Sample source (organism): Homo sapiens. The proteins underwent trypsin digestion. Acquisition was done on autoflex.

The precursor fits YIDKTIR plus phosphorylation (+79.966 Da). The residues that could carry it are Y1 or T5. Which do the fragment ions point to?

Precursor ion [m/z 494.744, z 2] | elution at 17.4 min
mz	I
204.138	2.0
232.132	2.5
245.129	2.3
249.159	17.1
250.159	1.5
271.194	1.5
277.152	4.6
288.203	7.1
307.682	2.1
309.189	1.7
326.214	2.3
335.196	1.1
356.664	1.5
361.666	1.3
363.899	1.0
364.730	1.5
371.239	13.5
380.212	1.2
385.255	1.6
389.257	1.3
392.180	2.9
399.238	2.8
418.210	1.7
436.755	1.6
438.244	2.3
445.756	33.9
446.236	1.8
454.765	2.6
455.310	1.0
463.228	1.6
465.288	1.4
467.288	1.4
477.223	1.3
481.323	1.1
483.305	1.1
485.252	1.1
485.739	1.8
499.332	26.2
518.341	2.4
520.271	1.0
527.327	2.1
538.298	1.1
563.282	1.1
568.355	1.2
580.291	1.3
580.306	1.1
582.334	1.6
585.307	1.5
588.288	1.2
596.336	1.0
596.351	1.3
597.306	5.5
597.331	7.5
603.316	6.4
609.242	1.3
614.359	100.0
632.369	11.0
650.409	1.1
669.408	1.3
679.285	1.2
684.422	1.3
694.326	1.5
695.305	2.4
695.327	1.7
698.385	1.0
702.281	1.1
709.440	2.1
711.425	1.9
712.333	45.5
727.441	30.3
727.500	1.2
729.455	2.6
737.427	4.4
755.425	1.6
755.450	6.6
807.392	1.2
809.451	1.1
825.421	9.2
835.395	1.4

The residue carrying it is T5: YIDKT[+79.9663]IR. ion(s): y4 at 597.306, y5 at 712.333 and y6 at 825.421 | fits: T5 | does not fit: Y1.

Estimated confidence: confident
Fragment matches: y5-H3PO4 = 614.359, y5 = 712.333, prec-H3PO4^2+ = 445.756, y6-H3PO4 = 727.441, y4-H3PO4 = 499.332, a2 = 249.159, y3-H3PO4 = 371.239, y6 = 825.421, y2 = 288.203, b5-H3PO4 = 603.316, y4 = 597.306, b2 = 277.152, b3 = 392.180, y5-NH3 = 695.305, y5-H3PO4^2+ = 307.682, prec-H2O^2+ = 485.739, y5^2+ = 356.664, y5-H2O = 694.326, y4-NH3 = 580.291, y6-H2O = 807.392, b4 = 520.271